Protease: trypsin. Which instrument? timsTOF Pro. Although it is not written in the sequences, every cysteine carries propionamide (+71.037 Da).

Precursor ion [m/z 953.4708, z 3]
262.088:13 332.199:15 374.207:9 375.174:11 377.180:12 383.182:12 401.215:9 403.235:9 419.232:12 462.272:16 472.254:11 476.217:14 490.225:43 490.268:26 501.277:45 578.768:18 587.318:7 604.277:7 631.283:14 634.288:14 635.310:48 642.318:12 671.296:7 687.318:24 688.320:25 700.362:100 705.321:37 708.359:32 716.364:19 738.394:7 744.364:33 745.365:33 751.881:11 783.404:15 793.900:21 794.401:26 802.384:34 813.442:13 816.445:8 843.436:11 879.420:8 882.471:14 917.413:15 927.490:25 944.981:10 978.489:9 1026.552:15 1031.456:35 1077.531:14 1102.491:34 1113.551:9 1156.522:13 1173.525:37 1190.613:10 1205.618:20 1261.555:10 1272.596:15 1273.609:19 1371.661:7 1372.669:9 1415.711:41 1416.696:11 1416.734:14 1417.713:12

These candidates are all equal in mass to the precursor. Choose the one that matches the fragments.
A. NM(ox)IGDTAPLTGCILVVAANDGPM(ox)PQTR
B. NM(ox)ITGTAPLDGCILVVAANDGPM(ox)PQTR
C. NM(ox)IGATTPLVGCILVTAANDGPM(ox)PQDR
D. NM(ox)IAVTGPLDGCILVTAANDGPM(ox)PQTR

Option B. Totals of matched b and y ions: 13 for A, 17 for B, 7 for C and 11 for D.

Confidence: 99%
Identified fragments:
- y4+, 501.277
- y6+, 745.365
- y8+, 917.413
- y9+, 1031.456
- y10+, 1102.491
- y11+, 1173.525
- y12+, 1272.596
- y13+, 1371.661
- y20++, 1077.531
- y26++, 1372.669
- b2+, 262.088
- b3+, 375.174
- b4+, 476.217
- b6+, 634.288
- b7+, 705.321
- b8+, 802.384
- b12+, 1261.555
- y5-NH3+, 631.283
- b7-H2O+, 687.318
- y12+ isotope, 1273.609